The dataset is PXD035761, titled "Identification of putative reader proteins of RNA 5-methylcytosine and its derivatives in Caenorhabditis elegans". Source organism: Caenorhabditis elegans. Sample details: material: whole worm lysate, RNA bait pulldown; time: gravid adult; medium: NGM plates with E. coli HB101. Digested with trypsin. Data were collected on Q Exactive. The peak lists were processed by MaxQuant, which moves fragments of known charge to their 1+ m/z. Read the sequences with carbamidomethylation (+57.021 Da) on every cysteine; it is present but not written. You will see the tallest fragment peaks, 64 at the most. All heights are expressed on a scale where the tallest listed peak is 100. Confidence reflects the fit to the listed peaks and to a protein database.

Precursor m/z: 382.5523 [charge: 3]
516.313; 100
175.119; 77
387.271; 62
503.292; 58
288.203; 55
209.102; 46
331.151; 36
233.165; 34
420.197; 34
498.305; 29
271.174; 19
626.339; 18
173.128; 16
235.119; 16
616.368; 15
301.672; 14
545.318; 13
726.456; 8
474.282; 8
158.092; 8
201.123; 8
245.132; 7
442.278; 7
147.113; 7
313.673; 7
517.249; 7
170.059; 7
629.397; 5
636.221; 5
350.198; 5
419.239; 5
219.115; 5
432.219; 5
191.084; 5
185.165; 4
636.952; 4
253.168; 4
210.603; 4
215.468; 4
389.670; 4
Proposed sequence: NPHAPLEVLR
Estimated probability: 99%
Not ruled out: none
Modifications: none | Mass error: -0.2 ppm | Cleavages seen: 6 of 9 | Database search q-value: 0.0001 | From protein: Importin subunit alpha-2 (ima-2, P91276) | Location: 251-260 | Species: Caenorhabditis elegans | Measured neutral mass: 1144.635 Da
Peak labels:
y4 516.313
y1 175.119
y3 387.271
y2 288.203
int. HA 209.102
b3-18 331.151
b4 420.197
y4-18 498.305
y2-17 271.174
int. PH 235.119
y6 726.456
y1-17 158.092
b5 517.249
y5 629.397
int. HAPL 419.239
b4^2 210.603